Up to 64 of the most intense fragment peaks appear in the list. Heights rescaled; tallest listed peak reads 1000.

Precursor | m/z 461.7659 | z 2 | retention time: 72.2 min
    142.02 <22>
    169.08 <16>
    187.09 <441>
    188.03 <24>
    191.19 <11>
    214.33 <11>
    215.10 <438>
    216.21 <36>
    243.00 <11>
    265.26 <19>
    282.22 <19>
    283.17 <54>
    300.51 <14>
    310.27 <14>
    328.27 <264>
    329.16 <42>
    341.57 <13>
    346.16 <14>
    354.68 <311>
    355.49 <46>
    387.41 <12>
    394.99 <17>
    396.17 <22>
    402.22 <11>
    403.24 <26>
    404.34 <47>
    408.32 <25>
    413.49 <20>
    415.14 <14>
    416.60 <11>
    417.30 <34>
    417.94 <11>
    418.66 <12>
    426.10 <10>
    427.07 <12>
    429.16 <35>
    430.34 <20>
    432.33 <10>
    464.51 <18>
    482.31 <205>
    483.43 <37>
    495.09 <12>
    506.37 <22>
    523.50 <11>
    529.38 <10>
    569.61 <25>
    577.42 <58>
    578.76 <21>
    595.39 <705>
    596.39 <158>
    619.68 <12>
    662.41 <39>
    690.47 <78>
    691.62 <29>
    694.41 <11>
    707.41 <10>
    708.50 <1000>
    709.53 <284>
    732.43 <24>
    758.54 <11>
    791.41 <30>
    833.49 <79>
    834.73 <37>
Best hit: DVILKYTA
How sure: confident, 99%
Not ruled out: none in contention
Modifications: none; Calculated monoisotopic mass: 921.5171 Da; Precursor error: +0.1 ppm; Bonds covered: 6 of 7; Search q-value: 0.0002; Protein match: Eukaryotic translation initiation factor 1A (tif11, P55877); Protein's organism: Schizosaccharomyces pombe; Measured neutral mass: 921.517 Da; Stretches of unproven order: K5-Y6
Peak identities:
* 187.09 = a2
* 215.10 = b2
* 328.27 = b3
* 354.68 = y6++
* 404.34 = y7++
* 482.31 = y4
* 483.43 = y4 13C
* 577.42 = y5-H2O
* 595.39 = y5
* 596.39 = y5 13C
* 690.47 = y6-H2O
* 691.62 = y6-H2O 13C
* 708.50 = y6
* 709.53 = y6 13C
* 732.43 = b6
* 833.49 = b7

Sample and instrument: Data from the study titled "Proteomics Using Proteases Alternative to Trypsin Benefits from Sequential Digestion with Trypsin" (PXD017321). The sample was taken from Schizosaccharomyces pombe OY26. The study compares proteases alternative to trypsin (elastase, AspN, GluC, chymotrypsin, proteinase K), alone or in sequential digestion with trypsin, for protein identification and sequence coverage in fission yeast whole cell lysates. The runs deposited here are replicate digests of one lysate with AspN or GluC. Proteins were subjected to digestion with Asp-N. Fragment spectra were generated by CID and measured on LTQ Orbitrap Elite. Fragment masses are of low resolution, good to about 0.5 m/z.